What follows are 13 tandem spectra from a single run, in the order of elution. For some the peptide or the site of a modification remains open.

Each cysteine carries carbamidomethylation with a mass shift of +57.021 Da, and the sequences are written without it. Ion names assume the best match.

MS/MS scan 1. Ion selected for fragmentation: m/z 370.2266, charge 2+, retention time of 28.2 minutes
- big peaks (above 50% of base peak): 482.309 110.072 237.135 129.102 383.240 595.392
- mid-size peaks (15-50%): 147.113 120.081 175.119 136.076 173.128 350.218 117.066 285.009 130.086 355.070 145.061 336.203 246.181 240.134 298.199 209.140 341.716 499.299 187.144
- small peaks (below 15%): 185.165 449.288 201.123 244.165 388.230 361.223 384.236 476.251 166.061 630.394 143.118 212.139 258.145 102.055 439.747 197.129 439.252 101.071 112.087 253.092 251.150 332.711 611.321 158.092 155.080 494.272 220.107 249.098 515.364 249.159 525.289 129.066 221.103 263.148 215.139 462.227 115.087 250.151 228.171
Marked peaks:
y(1)	147.11
y(2)	246.18
y(3)	383.24
y(4)	482.31
y(5)	595.39
y(5)^2+	298.20
y(6)^2+	341.72
b(2)	145.06
b(3)	258.15
b(5)	494.27
y(1)-H2O	129.10
y(1)-NH3	130.09
y(2)-H2O	228.17
y(6)-H2O^2+	332.71
b(3)-H2O	240.13
a(2)	117.07
prec-H2O^2+	361.22
int(SL-CO)	173.13
int(SL)	201.12
int(VH-CO)	209.14
int(VH)	237.14
int(VHV)	336.20
int(LVH)	350.22
int(LVHV)	449.29
imm(H)	110.07
Match: GSLVHVK [99%]

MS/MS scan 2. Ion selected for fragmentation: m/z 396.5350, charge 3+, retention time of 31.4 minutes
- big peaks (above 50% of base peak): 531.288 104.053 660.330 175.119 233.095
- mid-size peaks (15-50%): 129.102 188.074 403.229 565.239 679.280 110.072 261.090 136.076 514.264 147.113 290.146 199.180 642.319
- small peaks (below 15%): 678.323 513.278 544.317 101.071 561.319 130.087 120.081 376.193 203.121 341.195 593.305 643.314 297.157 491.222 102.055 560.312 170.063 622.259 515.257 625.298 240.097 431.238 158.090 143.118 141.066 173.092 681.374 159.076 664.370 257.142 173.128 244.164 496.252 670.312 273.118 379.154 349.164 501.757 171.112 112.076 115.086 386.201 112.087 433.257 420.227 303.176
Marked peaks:
y(1)	175.12
y(2)	303.18
y(3)	431.24
y(4)	544.32
y(5)	681.37
y(5)^2+	341.20
y(8)^2+	501.76
a(2)	158.09
imm(Q)	101.07
imm(H)	110.07
imm(R-NH3)	112.09
imm(Y)	136.08
Match: ANTGYHLQQR [99%]

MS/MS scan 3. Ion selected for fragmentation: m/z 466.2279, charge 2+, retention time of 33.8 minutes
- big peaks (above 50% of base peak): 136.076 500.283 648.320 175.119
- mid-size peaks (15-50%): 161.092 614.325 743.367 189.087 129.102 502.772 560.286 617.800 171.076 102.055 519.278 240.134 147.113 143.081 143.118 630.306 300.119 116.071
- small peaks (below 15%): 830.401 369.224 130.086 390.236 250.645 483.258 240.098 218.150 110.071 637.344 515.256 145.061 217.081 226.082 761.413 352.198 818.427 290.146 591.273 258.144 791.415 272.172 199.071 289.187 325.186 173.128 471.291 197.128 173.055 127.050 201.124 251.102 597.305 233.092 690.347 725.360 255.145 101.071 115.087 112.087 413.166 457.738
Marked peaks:
y(1)	175.12
y(2)	290.15
y(4)	500.28
y(4)^2+	250.65
y(5)	614.33
y(6)	743.37
y(7)	830.40
b(2)	189.09
y(4)-NH3	483.26
y(5)-NH3	597.31
y(6)-H2O	725.36
b(2)-H2O	171.08
b(3)-H2O	300.12
a(2)	161.09
int(NPI)	325.19
imm(E)	102.06
imm(R-NH3)	112.09
Match: TSENPIDR [99%]

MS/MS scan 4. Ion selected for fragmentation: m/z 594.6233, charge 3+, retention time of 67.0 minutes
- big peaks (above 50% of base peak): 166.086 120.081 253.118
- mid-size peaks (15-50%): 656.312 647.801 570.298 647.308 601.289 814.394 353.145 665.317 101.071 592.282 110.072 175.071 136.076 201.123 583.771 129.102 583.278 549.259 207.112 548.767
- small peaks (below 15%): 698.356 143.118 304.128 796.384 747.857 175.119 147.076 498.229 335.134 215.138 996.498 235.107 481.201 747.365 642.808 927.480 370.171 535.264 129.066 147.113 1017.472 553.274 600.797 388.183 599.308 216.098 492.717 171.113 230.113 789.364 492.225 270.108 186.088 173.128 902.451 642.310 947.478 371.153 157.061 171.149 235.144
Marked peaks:
y(1)	166.09
y(2)	253.12
b(2)	186.09
b(4)	388.18
b(12)^2+	601.29
b(13)^2+	665.32
y(2)-H2O	235.11
b(3)-NH3	270.11
b(4)-H2O	370.17
b(4)-NH3	371.15
b(5)-H2O	498.23
b(8)-H2O	789.36
b(10)-H2O^2+	492.23
b(10)-NH3^2+	492.72
b(11)-H2O^2+	548.77
b(11)-NH3^2+	549.26
b(12)-H2O^2+	592.28
b(13)-H2O^2+	656.31
a(1)	101.07
int(GL-CO)	143.12
int(SS-CO)	147.08
int(SS-H2O)	157.06
int(GL)	171.11
int(LS-CO)	173.13
int(SS)	175.07
int(LS)	201.12
int(SQ)	216.10
int(TQ)	230.11
int(PGHHGL)	599.31
imm(H)	110.07
imm(F)	120.08
Match: QGTTQPGHHGLSQISSF [90%]

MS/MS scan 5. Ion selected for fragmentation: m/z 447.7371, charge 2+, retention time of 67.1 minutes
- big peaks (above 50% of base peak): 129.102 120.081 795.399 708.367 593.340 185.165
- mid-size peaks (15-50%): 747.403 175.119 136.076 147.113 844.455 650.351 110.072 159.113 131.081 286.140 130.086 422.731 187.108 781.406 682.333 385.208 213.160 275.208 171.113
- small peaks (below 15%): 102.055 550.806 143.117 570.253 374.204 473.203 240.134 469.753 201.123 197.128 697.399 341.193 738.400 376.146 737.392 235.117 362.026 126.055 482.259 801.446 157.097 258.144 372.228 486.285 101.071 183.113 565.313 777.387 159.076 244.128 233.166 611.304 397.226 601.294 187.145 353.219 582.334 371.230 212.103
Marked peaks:
y(1)	175.12
y(5)	593.34
y(6)	708.37
y(7)	795.40
b(2)	187.11
y(3)-NH3	372.23
y(7)-H2O	777.39
b(6)-H2O	601.29
a(2)	159.11
imm(F)	120.08
Match: VSDFGLTR [98%]
Probable second peptide in the scan: VLDGIPPPYDKK, charge 3, m/z 447.92; its peaks: y(1) 147.11, b(2) 213.16, y(2) 275.21, b(4) 385.21, y(5) 650.35, y(6) 747.40, y(7) 844.46

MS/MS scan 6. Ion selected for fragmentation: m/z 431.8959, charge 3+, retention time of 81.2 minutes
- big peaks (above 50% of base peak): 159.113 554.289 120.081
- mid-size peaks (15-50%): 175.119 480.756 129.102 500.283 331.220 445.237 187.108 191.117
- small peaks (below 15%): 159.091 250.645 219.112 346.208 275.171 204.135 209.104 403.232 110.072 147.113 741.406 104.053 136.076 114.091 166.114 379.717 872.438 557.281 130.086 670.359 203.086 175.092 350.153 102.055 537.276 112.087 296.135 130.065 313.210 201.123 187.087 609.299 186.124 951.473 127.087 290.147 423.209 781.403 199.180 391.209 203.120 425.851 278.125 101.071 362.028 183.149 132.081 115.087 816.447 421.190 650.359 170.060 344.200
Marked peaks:
y(1)	175.12
y(2)	331.22
y(2)^2+	166.11
y(5)^2+	344.20
y(6)^2+	379.72
y(7)^2+	445.24
y(8)^2+	480.76
y(9)^2+	554.29
b(2)	187.11
y(2)-H2O	313.21
y(4)-NH3	557.28
y(5)-NH3	670.36
y(6)-NH3	741.41
y(7)-NH3	872.44
a(2)	159.11
int(FA-CO)	191.12
int(AM)	203.09
int(FA)	219.11
int(FAM)	350.15
int(FAMA)	421.19
imm(Q)	101.07
imm(M)	104.05
imm(R-NH3)	112.09
imm(F)	120.08
Match: SVFAMALQDRR [99%]

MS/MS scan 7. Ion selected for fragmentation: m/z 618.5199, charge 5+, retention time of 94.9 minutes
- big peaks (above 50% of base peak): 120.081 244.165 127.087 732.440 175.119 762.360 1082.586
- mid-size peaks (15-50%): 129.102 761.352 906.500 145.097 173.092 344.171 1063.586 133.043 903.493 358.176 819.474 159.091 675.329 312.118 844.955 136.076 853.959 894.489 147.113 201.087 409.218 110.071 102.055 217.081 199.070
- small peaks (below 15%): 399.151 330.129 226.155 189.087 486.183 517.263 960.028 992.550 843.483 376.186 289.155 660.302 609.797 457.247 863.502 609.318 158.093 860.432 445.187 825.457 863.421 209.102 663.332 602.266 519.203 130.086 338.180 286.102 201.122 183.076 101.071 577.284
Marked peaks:
y(1)	147.11
y(2)	244.17
y(5)	517.26
y(7)	675.33
y(8)	762.36
b(15)^2+	853.96
b(16)^2+	903.49
b(17)^2+	960.03
y(1)-H2O	129.10
y(1)-NH3	130.09
y(2)-H2O	226.16
b(7)-H2O	825.46
b(15)-H2O^2+	844.96
b(16)-H2O^2+	894.49
a(1)	102.06
imm(F)	120.08
imm(C(cam))	133.04
Match: ENFKKPVPPKPEDLSVICFTSGTTGDPK [90%]

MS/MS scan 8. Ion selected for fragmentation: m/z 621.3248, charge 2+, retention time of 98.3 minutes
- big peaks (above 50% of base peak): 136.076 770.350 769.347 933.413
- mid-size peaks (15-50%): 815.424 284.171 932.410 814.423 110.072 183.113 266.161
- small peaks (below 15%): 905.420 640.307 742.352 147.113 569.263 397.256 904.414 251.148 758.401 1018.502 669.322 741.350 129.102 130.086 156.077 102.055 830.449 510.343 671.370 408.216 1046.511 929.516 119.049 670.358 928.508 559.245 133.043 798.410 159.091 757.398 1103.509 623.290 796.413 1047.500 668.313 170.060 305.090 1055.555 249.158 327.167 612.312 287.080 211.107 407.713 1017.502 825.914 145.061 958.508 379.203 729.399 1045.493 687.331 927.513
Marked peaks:
y(6)	729.40
y(7)	830.45
y(8)	958.51
y(9)	1055.56
prec-H2O^2+	612.31
imm(W)	159.09
Match: WPQTASPWIR [90%]

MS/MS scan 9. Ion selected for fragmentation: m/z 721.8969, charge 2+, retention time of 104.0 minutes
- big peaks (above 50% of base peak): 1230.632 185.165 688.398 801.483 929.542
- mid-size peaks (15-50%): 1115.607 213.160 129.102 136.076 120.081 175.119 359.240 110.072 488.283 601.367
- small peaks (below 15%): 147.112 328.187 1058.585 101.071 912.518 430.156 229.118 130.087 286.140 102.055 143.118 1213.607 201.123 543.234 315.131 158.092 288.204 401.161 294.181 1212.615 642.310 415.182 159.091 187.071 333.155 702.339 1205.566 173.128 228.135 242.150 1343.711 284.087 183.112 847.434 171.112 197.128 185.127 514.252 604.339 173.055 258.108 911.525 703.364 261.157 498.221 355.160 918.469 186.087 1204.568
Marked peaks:
y(1)	175.12
y(2)	288.20
y(3)	359.24
y(4)	488.28
y(5)	601.37
y(6)	688.40
y(7)	801.48
y(8)	929.54
y(9)	1058.59
y(10)	1115.61
y(11)	1230.63
y(12)	1343.71
b(2)	213.16
b(3)	328.19
b(5)	514.25
b(6)	642.31
y(1)-NH3	158.09
y(8)-H2O	911.53
y(8)-NH3	912.52
y(11)-H2O	1212.62
y(11)-NH3	1213.61
a(2)	185.17
int(DG)	173.06
int(LS-CO)	173.13
int(LS-H2O)	183.11
int(AL)	185.13
int(GE)	187.07
int(LS)	201.12
int(LD)	229.12
int(QL)	242.15
int(EQ)	258.11
int(LDG)	286.14
int(GEQ)	315.13
int(LDGE)	415.18
int(DGEQ)	430.16
imm(Q)	101.07
imm(E)	102.06
Match: VLDGEQLSIEALR [99%]

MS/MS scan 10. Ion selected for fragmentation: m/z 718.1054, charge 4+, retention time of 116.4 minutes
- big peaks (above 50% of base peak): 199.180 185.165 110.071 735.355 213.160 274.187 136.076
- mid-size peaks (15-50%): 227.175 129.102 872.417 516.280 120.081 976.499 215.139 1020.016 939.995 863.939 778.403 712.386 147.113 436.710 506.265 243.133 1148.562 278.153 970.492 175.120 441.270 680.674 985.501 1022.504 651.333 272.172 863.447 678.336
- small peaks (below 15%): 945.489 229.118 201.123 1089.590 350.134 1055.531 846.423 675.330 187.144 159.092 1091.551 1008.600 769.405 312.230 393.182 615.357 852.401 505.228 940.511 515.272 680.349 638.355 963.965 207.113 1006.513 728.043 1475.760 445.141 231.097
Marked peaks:
y(1)	175.12
y(2)	272.17
y(4)	515.27
y(5)	678.34
y(6)	735.36
y(7)	872.42
y(7)^2+	436.71
y(8)	985.50
y(9)	1148.56
y(12)	1475.76
y(14)^2+	863.45
y(16)^2+	976.50
y(16)^3+	651.33
y(17)^2+	1020.02
y(17)^3+	680.35
y(18)^2+	1055.53
b(2)	227.18
a(2)	199.18
int(VI-CO)	185.17
int(ID-CO)	201.12
int(VI)	213.16
int(LE-CO)	215.14
int(ID)	229.12
int(LE)	243.13
int(IDVI)	441.27
imm(H)	110.07
imm(Y)	136.08
imm(W)	159.09
Match: ILEEGM(+15.99)AASPEHIDVIYLHGYGWPR [99%]

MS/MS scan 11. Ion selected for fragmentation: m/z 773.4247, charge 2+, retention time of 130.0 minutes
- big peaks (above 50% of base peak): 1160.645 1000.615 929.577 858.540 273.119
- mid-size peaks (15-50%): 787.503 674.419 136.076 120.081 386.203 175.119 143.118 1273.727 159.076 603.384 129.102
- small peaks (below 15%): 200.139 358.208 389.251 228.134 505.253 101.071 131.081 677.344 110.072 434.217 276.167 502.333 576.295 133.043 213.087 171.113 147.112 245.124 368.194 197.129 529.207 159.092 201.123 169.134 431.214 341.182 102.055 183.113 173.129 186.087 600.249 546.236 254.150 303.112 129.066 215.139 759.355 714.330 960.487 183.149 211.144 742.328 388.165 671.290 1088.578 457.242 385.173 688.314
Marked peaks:
y(1)	175.12
y(2)	276.17
y(3)	389.25
y(4)	502.33
y(5)	603.38
y(6)	674.42
y(7)	787.50
y(8)	858.54
y(9)	929.58
y(10)	1000.62
y(11)	1160.65
y(12)	1273.73
b(2)	159.08
b(3)	273.12
b(4)	386.20
b(5)	546.24
b(7)	688.31
b(4)-H2O	368.19
b(5)-NH3	529.21
b(6)-NH3	600.25
a(2)	131.08
a(3)	245.12
a(4)	358.21
int(AN)	186.09
int(TI-H2O)	197.13
int(NL-CO)	200.14
int(TI)	215.14
int(NL)	228.13
int(CAA)	303.11
int(NLC)	388.17
imm(C(cam))	133.04
Match: SANLCAAALATILTR [99%]

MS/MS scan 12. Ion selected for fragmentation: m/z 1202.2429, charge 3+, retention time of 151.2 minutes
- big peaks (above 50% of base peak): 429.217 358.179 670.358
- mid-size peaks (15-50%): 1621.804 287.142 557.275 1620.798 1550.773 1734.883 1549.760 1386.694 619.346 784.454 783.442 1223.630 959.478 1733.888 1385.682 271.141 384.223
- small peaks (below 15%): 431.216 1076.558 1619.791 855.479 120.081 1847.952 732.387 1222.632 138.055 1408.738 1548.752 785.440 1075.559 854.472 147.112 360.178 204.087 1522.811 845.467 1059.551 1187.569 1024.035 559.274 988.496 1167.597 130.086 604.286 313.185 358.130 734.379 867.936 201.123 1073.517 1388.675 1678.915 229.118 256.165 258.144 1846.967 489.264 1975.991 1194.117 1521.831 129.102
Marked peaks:
y(1)	147.11
y(5)	619.35
y(6)	734.38
y(8)	959.48
y(9)	1073.52
y(10)	1187.57
b(2)	229.12
y(1)-H2O	129.10
y(1)-NH3	130.09
y(2)-H2O	258.14
b(3)-H2O	358.18
a(2)	201.12
imm(F)	120.08
Match: DIFGAYSMDVITATSFGVNIDSLNNPQDPFVEK [60%]

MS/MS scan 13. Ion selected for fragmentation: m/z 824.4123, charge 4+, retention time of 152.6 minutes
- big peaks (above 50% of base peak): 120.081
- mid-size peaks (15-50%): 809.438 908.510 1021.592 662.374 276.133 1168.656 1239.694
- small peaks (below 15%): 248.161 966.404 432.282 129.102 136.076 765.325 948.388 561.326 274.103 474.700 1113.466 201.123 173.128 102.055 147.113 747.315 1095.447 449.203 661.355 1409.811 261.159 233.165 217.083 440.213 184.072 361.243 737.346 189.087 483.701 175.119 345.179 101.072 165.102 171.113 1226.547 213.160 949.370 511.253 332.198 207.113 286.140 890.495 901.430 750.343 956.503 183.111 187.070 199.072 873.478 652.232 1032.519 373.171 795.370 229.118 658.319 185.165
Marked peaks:
y(1)	147.11
y(2)	248.16
y(3)	361.24
y(4)	432.28
y(5)	561.33
y(6)	662.37
y(7)	809.44
y(8)	908.51
y(9)	1021.59
y(10)	1168.66
y(11)	1239.69
y(13)	1409.81
b(2)	276.13
b(5)	652.23
b(6)	765.33
b(8)	966.40
b(9)	1113.47
b(10)	1226.55
y(1)-H2O	129.10
y(8)-H2O	890.50
b(6)-H2O	747.32
b(8)-H2O	948.39
b(8)-NH3	949.37
b(9)-H2O	1095.45
int(GL)	171.11
int(LS-CO)	173.13
int(LS-H2O)	183.11
int(IV-CO)	185.17
int(EG)	187.07
int(SE-CO)	189.09
int(SE-H2O)	199.07
int(LS)	201.12
int(IV)	213.16
int(SE)	217.08
int(DI)	229.12
int(FL-CO)	233.17
int(FL)	261.16
int(SEG)	274.10
int(EGV)	286.14
int(LAF)	332.20
int(SEGV)	373.17
int(FTEA)	449.20
imm(Q)	101.07
imm(E)	102.06
imm(F)	120.08
Match: FQTCDINSFLSEGVEGTGLAFIVFTEAITK [99%]

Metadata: In terms of species, the sample is from Mus musculus. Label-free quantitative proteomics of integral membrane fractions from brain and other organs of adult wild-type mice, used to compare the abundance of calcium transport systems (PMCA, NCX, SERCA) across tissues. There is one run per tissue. The sample: genotype: wild type; material: intestine; extract: integral membrane fraction (carbonate-extracted); time: adult. Proteins were proteolysed with trypsin.